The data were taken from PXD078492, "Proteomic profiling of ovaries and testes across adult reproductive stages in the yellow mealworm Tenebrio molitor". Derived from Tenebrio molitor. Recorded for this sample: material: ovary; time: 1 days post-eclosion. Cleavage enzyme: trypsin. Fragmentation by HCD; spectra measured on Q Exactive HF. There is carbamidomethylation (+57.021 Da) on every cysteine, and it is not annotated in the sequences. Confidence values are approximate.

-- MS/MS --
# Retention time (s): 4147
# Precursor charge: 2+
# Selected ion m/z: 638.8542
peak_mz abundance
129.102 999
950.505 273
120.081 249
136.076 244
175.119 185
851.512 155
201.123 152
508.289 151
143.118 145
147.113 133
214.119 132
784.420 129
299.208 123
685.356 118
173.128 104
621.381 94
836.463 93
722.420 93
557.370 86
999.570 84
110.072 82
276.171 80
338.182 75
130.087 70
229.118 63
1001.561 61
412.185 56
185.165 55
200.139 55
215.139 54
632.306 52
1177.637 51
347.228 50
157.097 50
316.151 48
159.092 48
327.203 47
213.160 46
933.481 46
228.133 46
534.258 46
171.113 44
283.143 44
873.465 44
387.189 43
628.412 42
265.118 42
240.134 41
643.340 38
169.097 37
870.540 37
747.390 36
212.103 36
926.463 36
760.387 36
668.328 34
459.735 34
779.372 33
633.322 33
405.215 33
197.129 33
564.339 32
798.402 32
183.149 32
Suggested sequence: VGGINNTIGIYR
Match probability: 99%
Modifications: none; Molecular formula: C56H93N17O17; Error: +0.2 ppm; Bonds covered: 9 of 11; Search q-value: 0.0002; Observed mass: 1275.694 Da; Order taken from the database: T7-I8, G9-I10
Ion assignments: 129.102: a2; 136.076: immonium Y; 143.118: int. GI-CO; 157.097: b2; 171.113: int. GI; 175.119: y1; 197.129: int. TI-H2O; 200.139: int. IN-CO; 214.119: b3; 215.139: int. TI; 228.133: int. IN; 299.208: a4; 327.203: b4; 338.182: y2; 508.289: y4; 722.420: y6; 836.463: y7; 933.481: y8-NH3; 950.505: y8; 1177.637: y11